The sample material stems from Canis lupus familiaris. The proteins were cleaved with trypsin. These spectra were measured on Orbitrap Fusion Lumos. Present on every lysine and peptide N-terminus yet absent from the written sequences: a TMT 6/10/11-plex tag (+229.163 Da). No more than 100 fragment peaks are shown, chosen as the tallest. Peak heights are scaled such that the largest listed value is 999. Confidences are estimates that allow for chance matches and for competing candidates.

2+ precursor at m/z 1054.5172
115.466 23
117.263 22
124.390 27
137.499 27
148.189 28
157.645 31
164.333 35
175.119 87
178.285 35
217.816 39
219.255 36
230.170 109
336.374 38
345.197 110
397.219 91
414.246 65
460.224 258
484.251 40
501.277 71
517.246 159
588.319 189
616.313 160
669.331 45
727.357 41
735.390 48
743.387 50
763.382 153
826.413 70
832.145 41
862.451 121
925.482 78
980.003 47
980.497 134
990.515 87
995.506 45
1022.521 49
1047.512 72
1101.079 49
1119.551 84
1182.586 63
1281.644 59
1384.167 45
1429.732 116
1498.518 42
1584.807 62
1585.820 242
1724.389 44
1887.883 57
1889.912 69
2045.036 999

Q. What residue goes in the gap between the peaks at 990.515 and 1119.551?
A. Measured gap 129.036 versus residue mass 129.043: a match to glutamate (E).

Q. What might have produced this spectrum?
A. DDGVFVQEVM(ox)QNSPAAR
Conf.: 99%

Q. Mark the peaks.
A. 175.12 is y1, 230.17 is cleaved tag, 345.20 is b1, 397.22 is y4-NH3, 414.25 is y4, 460.22 is b2, 484.25 is y5-NH3, 501.28 is y5, 517.25 is b3, 588.32 is a4, 616.31 is b4, 735.39 is a5, 743.39 is y7, 763.38 is b5, 826.41 is y8-CH4SO, 862.45 is b6, 925.48 is y9-CH4SO, 990.52 is b7, 1022.52 is p-CH4SO^2, 1119.55 is b8, 1182.59 is y11-CH4SO, 1584.81 is y15-CH4SO

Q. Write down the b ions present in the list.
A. b1, b2, b3, b4, b5, b6, b7 and b8.

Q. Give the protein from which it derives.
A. AHNAK nucleoprotein (AHNAK, A0A8C0MJ24), residues 30 to 46.

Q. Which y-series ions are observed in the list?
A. y1, y4, y5 and y7.